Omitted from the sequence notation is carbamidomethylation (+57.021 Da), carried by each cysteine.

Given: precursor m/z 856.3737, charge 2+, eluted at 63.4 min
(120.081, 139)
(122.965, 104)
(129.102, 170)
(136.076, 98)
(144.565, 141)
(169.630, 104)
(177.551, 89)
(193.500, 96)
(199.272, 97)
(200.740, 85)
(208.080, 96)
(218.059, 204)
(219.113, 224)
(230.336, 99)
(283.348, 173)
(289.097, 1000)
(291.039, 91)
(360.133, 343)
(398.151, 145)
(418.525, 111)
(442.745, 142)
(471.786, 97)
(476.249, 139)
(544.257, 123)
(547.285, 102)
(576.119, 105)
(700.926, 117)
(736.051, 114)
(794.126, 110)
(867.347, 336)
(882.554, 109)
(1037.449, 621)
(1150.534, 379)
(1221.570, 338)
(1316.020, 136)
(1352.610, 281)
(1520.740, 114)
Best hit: CGAAMALGICCAGTGNK, 99%
Formula: C66H114N22O23S4
Theoretical neutral mass: 1710.7310 Da
Error: +1.1 ppm
Intensity explained: 56%
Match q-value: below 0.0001
From protein: 26S proteasome non-ATPase regulatory subunit 1 (psmd1, A0A8C4GRV3)
Species: Dicentrarchus labrax
Observed mass: 1710.733 Da
Peak annotations: 289.097 = b3, 1037.449 = y10, 1150.534 = y11, 360.133 = b4, 1221.570 = y12, 867.347 = y8, 1352.610 = y13, 218.059 = b2, 129.102 = y1-H2O, 476.249 = y5, 547.285 = y6

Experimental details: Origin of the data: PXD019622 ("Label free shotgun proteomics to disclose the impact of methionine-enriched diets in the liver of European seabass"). organism=Dicentrarchus labrax. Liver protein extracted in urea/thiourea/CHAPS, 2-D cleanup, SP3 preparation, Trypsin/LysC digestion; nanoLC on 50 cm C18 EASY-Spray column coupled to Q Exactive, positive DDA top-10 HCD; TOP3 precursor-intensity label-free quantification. The sample: material: liver; time: 85 days of feeding. Enzymatic digestion was performed using trypsin. Spectra from Q Exactive.